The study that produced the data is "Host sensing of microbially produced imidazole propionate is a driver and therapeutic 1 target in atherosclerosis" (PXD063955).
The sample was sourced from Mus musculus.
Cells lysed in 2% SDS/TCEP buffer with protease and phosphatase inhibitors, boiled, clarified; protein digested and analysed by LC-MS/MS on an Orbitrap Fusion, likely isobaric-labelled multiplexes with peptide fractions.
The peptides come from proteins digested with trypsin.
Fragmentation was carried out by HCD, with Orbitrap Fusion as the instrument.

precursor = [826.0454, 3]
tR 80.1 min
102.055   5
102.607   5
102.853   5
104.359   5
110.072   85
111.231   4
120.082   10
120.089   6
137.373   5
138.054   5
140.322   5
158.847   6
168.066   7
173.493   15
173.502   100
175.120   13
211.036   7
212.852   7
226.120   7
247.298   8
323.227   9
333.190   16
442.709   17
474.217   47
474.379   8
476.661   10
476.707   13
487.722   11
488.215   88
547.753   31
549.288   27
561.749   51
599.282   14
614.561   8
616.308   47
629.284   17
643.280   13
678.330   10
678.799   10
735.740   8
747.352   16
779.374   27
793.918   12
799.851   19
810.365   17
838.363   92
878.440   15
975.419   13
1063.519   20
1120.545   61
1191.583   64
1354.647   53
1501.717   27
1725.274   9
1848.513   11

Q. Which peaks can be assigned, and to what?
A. 175.120 (y1+ +R), 333.190 (y3+ +AS), 616.308 (y6+ +PGE), 779.374 (y7+ +Y), 878.440 (y8+ +V), 1063.519 (y10+ +GQ), 1120.545 (y11+ +G), 1191.583 (y12+ +A), 1354.647 (y13+ +Y), 1501.717 (y14+ +F), 549.288 (b2+ +(+304.21)-EN(+0.98)), 678.330 (b3+ +E), 838.363 (b4+ +C(+57.02)), 975.419 (b5+ +H), 488.215 (b5++), 561.749 (b6++ +F), 643.280 (b7++ +Y), 678.799 (b8++ +A), 799.851 (b11++ +GGQ), 599.282 (y6-NH3+), 810.365 (a4+), 102.055 (imm E), 110.072 (imm H), 120.082 (imm F)

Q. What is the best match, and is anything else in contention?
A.
  (+304.21)-EN(+0.98)EC(+57.02)HFYAGGQVYPGEASR, 98%

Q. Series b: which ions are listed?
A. b2, b3, b4, b5, b6, b7, b8 and b11.